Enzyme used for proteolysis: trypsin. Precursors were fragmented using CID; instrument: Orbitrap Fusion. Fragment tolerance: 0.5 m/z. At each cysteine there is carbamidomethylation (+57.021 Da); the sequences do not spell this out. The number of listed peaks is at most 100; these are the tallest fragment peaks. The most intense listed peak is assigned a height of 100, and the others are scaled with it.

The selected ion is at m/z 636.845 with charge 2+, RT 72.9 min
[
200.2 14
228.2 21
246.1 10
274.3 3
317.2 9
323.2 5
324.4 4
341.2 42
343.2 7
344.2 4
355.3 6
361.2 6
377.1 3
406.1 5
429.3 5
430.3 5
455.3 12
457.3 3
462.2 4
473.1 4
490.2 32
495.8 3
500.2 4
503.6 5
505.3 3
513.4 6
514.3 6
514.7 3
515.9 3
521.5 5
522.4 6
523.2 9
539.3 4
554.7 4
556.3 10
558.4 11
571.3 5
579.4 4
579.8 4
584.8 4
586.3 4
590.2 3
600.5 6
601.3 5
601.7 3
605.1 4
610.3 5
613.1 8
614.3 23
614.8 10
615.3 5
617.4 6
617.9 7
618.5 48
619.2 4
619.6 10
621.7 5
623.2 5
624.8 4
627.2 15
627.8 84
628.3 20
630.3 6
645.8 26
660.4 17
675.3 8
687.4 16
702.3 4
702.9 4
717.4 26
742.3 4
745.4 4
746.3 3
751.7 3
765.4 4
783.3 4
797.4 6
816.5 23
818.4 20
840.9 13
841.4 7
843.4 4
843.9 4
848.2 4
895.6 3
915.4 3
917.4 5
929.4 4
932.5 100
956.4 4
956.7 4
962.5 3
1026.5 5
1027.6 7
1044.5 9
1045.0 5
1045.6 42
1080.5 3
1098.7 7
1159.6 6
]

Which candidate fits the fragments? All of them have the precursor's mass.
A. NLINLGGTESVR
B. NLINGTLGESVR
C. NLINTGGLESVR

Choice C, NLINTGGLESVR. Matched b and y ions by option: 14 for A, 15 for B and 17 for C.

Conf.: 0.99
What each peak is: a2 = 200.2, b2 = 228.2, y2 = 274.3, b3-H2O = 323.2, b3 = 341.2, y3-H2O = 343.2, y3 = 361.2, b4 = 455.3, y4 = 490.2, y10²⁺ = 523.2, b5-NH3 = 539.3, b5 = 556.3, p-H2O²⁺ = 627.8, y6 = 660.4, y7 = 717.4, b8-H2O = 765.4, y8 = 818.4, y9 = 932.5, y10-H2O = 1027.6, y10 = 1045.6, b11-H2O = 1080.5, b11 = 1098.7